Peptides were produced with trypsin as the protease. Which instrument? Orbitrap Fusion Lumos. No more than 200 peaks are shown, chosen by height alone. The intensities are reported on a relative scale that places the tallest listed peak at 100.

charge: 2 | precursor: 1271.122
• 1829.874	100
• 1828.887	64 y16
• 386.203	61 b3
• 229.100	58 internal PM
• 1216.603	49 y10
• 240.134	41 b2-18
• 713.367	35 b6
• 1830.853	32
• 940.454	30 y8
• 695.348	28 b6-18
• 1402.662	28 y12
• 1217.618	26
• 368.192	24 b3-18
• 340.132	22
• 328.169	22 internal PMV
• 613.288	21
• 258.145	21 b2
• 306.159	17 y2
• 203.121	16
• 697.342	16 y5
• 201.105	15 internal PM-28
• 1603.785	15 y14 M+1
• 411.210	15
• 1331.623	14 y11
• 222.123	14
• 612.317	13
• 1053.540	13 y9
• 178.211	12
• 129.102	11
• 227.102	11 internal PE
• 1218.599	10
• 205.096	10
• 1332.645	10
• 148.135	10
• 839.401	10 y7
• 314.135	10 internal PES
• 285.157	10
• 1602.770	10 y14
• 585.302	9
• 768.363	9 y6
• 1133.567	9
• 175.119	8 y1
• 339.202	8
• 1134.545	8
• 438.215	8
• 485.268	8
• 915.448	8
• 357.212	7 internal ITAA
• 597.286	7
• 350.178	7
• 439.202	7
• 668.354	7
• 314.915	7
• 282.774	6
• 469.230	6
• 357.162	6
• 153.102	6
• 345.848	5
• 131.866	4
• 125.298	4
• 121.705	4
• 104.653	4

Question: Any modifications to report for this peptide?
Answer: The answer is no.

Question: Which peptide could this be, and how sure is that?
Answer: EKQPMVPESLADYITAAYVEMR (0.99)